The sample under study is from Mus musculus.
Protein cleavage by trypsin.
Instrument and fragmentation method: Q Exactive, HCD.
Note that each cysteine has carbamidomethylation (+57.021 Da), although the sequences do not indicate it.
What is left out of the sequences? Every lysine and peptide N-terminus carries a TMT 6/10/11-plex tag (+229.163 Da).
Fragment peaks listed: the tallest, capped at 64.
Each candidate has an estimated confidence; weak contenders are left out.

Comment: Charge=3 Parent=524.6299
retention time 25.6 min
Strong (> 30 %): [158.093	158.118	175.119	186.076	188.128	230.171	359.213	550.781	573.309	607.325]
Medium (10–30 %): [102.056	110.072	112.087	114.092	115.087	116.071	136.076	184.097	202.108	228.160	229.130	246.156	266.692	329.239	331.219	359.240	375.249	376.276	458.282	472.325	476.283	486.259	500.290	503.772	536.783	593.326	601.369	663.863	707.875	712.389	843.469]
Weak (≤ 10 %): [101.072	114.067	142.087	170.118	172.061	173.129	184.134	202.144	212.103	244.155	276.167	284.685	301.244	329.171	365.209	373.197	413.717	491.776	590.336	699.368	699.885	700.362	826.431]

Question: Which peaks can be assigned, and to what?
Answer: 175.119 -> y1, 246.156 -> y2, 359.240 -> y3, 472.325 -> y4, 601.369 -> y5, 500.290 -> y8(2+), 359.213 -> b1, 458.282 -> b2, 573.309 -> b3, 365.209 -> b4(2+), 486.259 -> b6(2+), 550.781 -> b7(2+), 607.325 -> b8(2+), 663.863 -> b9(2+), 158.093 -> y1-NH3, 229.130 -> y2-NH3, 491.776 -> y8-NH3(2+), 712.389 -> b4-NH3, 826.431 -> b5-NH3, 413.717 -> b5-NH3(2+), 331.219 -> a1, 101.072 -> Q immonium, 102.056 -> E immonium, 112.087 -> R-NH3 immonium, 230.171 -> tag ion

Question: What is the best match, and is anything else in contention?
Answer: EVDRNQELLAR (very strong)

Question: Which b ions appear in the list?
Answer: b1, b2, b3, b4, b6, b7, b8 and b9.

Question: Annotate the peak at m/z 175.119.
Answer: Assignment for m/z 175.119: y1, i.e. the last residue (R), charge 1+.

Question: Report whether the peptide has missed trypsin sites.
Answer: Number missed: 1, directly after R4.